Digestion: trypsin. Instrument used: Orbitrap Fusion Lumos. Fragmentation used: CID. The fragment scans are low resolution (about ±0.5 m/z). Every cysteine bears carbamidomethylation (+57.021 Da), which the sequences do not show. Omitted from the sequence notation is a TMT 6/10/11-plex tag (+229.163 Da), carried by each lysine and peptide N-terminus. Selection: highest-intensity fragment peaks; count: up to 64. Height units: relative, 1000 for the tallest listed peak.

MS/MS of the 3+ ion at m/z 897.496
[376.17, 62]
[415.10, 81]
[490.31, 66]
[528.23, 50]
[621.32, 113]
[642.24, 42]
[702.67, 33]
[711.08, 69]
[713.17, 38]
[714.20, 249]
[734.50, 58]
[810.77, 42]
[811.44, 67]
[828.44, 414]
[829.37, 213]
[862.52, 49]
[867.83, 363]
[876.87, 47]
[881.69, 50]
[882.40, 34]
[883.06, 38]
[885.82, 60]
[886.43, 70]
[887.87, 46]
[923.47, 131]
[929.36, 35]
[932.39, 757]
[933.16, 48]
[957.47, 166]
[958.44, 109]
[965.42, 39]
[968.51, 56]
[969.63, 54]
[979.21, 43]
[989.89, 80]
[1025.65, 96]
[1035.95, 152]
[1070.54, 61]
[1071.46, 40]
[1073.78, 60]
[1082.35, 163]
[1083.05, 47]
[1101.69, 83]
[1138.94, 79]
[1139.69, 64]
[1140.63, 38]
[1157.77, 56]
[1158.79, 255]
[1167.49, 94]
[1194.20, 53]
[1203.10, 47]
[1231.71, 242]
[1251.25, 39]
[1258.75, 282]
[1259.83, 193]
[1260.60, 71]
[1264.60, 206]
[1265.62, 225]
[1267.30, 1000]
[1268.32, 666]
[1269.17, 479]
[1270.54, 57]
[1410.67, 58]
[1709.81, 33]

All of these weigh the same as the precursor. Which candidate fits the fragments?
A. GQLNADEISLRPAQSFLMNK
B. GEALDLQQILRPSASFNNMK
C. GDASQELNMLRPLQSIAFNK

The answer is A.

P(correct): 99%
Assignments:
- y14²⁺, 932.39
- b6, 828.44
- y13²⁺, 867.83
- b11²⁺, 714.20
- b6 isotope, 829.37
- y9, 1264.60
- b7, 957.47
- y17²⁺, 1082.35
- b17²⁺, 1035.95
- y14-NH3²⁺ or y14-H2O²⁺, 923.47
- y3, 621.32
- b7 isotope, 958.44
- y8, 1167.49
- b2, 415.10
- y10²⁺, 711.08
- y2, 490.31
- y1, 376.17
- b8, 1070.54
- y4, 734.50
- b10, 1270.54
- y6, 968.51
- b3, 528.23
- y19²⁺, 1203.10
- b16²⁺, 979.21
- b4, 642.24
- b8 isotope, 1071.46